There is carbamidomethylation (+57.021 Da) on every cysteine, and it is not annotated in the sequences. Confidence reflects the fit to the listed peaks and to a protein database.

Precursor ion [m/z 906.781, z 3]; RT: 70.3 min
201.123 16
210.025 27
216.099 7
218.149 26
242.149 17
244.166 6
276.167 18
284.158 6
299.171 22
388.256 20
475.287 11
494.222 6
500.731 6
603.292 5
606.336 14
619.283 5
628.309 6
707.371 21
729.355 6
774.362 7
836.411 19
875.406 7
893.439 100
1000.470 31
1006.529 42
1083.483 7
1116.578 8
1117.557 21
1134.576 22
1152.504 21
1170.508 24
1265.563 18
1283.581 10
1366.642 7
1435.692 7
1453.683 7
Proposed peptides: {"GLQVVEHCCSITSLQLGETMSGIAK": "99%"}
Elemental formula: C113H192N32O39S3
Calculated mass: 2717.3187 Da
Matched intensity: 75%
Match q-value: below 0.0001
From protein: methylmalonate-semialdehyde dehydrogenase (CoA acylating) (DPMN_094828, A0A9D4L5R8)
Location: 129-153
Precursor neutral mass: 2717.321 Da
Order not shown by the fragments: G1-Q3, V4-C9, T12-L14, G22-I23, A24-K25
Marked peaks: 893.439 [y9]; 1006.529 [y10]; 218.149 [y2]; 1170.508 [b10]; 1134.576 [y11]; 299.171 [b3]; 1117.557 [y11-NH3]; 707.371 [y7]; 1152.504 [b10-H2O]; 388.256 [y4]; 836.411 [y8]; 1265.563 [b11-H2O]; 242.149 [int. LQ]; 201.123 [y2-NH3]; 606.336 [y6]; 475.287 [y5]; 1283.581 [b11]; 1116.578 [y11-H2O]; 1453.683 [b13-H2O]; 1083.483 [b9]; 1366.642 [b12-H2O]

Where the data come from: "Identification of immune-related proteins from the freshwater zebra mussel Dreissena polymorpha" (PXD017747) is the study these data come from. This one is from Dreissena polymorpha. Digestion enzyme: trypsin. Instrument of acquisition: Q Exactive HF.